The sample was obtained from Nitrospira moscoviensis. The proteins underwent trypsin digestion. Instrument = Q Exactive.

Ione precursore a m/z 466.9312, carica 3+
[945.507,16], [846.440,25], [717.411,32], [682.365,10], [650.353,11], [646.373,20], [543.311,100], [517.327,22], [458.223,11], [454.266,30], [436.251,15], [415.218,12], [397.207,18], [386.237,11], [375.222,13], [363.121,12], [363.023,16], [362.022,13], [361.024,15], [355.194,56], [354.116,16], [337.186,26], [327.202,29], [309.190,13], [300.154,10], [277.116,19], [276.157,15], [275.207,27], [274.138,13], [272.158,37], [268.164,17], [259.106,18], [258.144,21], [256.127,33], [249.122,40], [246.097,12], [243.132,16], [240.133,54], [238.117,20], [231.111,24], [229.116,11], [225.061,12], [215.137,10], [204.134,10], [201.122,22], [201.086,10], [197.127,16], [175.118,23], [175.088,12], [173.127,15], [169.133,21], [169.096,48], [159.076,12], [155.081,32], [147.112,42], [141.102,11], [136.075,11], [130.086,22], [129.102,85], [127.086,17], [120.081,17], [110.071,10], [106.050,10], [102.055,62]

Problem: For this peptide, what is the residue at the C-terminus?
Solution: K, lysine.

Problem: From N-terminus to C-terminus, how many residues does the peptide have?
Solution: 13 residues long.

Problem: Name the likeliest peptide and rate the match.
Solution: VPGTVVEAELEKK
Certainty: 99%

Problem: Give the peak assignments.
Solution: 102.055 (imm(E)), 129.102 (y(1)-H2O), 130.086 (y(1)-NH3), 147.112 (y(1)), 169.133 (a(2)), 197.127 (b(2)), 238.117 (int(PGT-H2O)), 240.133 (int(GTV-H2O)), 256.127 (int(PGT)), 258.144 (int(GTV)), 275.207 (y(2)), 300.154 (int(VEA)), 327.202 (a(4)), 337.186 (b(4)-H2O), 355.194 (b(4)), 386.237 (y(3)-H2O), 415.218 (y(7)-NH3^2), 436.251 (b(5)-H2O), 454.266 (b(5)), 517.327 (y(4)), 646.373 (y(5)), 650.353 (y(12)^2), 682.365 (b(7)), 717.411 (y(6)), 846.440 (y(7)), 945.507 (y(8))

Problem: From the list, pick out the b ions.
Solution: b2, b4, b5 and b7.